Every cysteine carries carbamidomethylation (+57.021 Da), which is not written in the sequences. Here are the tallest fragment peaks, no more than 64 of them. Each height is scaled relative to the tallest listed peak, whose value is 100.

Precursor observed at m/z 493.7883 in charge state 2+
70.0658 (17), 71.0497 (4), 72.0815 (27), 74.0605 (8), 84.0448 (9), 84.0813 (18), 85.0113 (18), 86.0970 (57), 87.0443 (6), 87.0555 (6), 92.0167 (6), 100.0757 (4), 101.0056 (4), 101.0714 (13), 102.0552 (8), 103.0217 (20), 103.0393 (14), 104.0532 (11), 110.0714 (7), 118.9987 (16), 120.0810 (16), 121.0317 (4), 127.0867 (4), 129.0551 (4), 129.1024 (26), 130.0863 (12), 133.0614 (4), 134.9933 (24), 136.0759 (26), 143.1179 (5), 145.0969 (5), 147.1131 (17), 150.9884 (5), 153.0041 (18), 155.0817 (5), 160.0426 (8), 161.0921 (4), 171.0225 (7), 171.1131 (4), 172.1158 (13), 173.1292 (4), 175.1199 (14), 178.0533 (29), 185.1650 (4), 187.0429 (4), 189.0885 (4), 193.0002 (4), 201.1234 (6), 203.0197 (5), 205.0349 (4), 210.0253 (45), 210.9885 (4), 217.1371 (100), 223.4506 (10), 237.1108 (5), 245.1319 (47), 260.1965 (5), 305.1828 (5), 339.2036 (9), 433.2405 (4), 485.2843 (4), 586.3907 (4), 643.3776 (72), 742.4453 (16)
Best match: MIVPLQSAK
Confidence in the match: very high, 99%
Close rivals: n/a
Mods: none; Chemical formula: C44H79N11O12S; Calculated mass: 985.5630 Da; Intensity explained: 52%; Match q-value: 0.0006; Species: Saccharomyces cerevisiae; Order not shown by the fragments: M1-I2, P4-L5, S7-A8
Fragment assignments:
m/z 70.07: imm P
m/z 72.08: imm V
m/z 84.04: imm Q-NH3
m/z 84.08: imm K-NH3
m/z 86.10: imm L/I
m/z 101.07: imm Q
m/z 104.05: imm M
m/z 129.10: y1-H2O
m/z 130.09: y1-NH3
m/z 147.11: y1
m/z 201.12: y2-NH3
m/z 217.14: a2
m/z 245.13: b2
m/z 305.18: y3
m/z 339.20: internal PLQ
m/z 433.24: y4
m/z 643.38: y6
m/z 742.45: y7

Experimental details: Species listed for the study: Chlamydomonas reinhardtii and Saccharomyces cerevisiae. Enzymatic digestion was performed using trypsin. Source instrument: Q Exactive HF. Charge deconvolution was applied to those fragments whose charge was readable.